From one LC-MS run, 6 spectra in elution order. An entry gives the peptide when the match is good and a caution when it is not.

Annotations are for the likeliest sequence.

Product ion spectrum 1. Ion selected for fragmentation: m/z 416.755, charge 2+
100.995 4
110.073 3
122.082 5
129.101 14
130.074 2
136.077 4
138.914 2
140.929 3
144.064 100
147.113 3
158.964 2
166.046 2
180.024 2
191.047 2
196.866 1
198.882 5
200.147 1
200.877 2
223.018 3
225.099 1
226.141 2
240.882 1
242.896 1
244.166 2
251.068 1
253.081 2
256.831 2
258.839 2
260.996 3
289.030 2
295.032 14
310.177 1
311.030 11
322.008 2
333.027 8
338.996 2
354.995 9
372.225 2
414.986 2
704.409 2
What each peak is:
147.113: y1
244.166: y2
704.409: y6
129.101: y1-H2O
Putative IDs:
  KNFAKPK - 35%
  KKFGQPK - 15%

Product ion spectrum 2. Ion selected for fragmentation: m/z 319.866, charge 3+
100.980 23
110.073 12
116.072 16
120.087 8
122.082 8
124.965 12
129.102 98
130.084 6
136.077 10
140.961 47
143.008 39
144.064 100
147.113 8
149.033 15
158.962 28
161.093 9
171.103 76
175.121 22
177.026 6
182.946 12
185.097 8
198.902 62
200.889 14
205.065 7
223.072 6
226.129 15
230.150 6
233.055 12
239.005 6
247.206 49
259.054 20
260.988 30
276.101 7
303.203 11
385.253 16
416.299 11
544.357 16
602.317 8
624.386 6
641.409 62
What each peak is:
175.121: y1
416.299: y3
544.357: y4
641.409: y5
385.253: y6²⁺
624.386: y5-NH3
161.093: a2
Putative IDs:
  STKPQIKR - 95%
Intensity explained: 15%

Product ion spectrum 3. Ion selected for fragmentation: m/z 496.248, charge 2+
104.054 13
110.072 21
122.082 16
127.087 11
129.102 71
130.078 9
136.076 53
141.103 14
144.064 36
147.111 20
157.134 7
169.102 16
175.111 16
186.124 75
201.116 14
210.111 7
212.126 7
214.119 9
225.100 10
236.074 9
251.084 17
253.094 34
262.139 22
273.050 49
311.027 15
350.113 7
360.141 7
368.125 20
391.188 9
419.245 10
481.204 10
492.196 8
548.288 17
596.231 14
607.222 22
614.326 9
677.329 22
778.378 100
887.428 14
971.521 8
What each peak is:
419.245: y3
548.288: y4
677.329: y5
778.378: y6
214.119: b2
186.124: a2
360.141: int TEE
104.054: imm(M)
Putative IDs:
  NVTEEMIR - 80%

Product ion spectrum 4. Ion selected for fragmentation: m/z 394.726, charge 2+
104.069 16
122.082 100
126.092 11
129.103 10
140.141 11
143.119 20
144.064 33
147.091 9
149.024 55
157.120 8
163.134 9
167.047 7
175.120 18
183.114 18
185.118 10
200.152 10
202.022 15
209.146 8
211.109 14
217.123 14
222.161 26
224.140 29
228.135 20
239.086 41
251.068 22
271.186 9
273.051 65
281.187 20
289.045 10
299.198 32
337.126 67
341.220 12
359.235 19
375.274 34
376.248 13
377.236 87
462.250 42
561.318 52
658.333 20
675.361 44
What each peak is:
175.120: y1
462.250: y4
561.318: y5
675.361: y6
228.135: b2
658.333: y6-NH3
211.109: b2-NH3
Putative IDs:
  LNVCALR - 45%
  INVCALR - 45%

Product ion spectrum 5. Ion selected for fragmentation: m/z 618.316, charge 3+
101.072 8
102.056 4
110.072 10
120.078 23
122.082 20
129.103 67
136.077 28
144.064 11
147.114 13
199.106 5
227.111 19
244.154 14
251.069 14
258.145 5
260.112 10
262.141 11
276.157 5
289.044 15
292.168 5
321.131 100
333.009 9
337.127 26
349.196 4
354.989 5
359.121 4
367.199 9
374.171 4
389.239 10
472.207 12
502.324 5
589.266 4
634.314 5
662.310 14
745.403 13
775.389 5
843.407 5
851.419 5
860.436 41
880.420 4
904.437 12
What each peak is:
147.114: y1
276.157: y2
389.239: y3
502.324: y4
745.403: y6
860.436: y7
292.168: b2
880.420: b7
129.103: y1-H2O
258.145: y2-H2O
843.407: y7-NH3
359.121: int DNE
374.171: int PEF
472.207: int IDNE
589.266: int PEFSQ
101.072: imm(Q)
102.056: imm(E)
120.078: imm(F)
136.077: imm(Y)
Putative IDs:
  YKPEFSQIDNELLEK - 99%
Intensity explained: 44%
Protein match: DNA-directed RNA polymerases I, II, and III subunit RPABC3 (GSPATT00002070001, A0DFX5)

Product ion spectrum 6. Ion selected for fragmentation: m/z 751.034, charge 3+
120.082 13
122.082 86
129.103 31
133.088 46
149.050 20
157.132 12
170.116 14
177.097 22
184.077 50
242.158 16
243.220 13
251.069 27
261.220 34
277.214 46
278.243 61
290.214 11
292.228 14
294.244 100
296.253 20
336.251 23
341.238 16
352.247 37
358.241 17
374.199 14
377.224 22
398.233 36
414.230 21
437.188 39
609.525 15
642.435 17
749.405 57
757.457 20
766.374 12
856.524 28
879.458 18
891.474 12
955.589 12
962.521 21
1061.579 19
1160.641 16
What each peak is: no ion series assigned
Putative IDs: no confident match

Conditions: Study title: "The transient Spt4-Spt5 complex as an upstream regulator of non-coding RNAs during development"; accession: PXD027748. The sample was sourced from Paramecium tetraurelia. Recorded for this sample: material: whole-cell extract; time: beginning of sexual cycle (meiosis); medium: WGP medium, then starved; extract: anti-FLAG immunoprecipitate. Proteins were digested with trypsin. Data acquired on Q Exactive.